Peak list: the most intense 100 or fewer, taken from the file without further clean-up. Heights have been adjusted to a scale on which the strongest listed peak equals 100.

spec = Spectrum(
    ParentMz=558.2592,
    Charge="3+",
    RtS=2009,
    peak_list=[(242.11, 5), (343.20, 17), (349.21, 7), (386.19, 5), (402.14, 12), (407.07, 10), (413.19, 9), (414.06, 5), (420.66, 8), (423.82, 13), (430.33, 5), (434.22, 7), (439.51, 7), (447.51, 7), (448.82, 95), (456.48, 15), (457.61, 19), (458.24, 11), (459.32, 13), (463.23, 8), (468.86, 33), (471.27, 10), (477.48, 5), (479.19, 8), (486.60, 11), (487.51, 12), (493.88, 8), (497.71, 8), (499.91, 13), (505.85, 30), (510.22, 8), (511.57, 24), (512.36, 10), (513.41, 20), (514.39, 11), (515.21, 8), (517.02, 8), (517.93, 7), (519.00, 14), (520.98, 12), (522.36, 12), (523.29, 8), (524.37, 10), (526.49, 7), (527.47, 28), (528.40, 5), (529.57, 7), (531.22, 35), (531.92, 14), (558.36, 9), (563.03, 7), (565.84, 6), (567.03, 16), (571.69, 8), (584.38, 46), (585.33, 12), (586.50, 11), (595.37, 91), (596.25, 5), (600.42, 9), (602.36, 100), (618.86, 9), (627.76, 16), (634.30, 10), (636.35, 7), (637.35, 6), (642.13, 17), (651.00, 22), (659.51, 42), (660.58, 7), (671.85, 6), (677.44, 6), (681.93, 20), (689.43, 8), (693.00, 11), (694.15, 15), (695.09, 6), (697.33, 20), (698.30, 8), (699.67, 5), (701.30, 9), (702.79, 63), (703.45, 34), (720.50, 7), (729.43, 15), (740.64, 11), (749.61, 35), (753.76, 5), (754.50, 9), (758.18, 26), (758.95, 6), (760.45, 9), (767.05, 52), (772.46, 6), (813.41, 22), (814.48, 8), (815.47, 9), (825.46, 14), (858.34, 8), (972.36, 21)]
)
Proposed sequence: HFNDQSENVAEINR (firm, 99%)
Modified residues: none; Formula: C69H105N23O26; Calculated mass: 1671.7601 Da; Precursor mass error: -2.6 ppm; Share of listed intensity explained: 17%; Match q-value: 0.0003; Precursor neutral mass: 1671.756 Da; Order not fixed by the main ion series: H1-Q5, S6-E7
Assignments:
- y5, 602.36
- b13^2+, 749.61
- y4, 531.22
- b8, 972.36
- b5, 642.13
- y3, 402.14
- b8^2+, 486.60
- b12^2+, 693.00
- y6, 701.30
- y7, 815.47
- b7, 858.34
- b11^2+, 636.35

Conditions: The study covers Mus musculus and Rattus norvegicus. Experimental condition: material: brain membrane fraction; treatment: affinity purification with anti-TAFA2; method: Orbitrap Elite, CID top10. Proteolysis: trypsin. The fragmentation method was CID. Fragment m/z values are accurate only to about 0.5.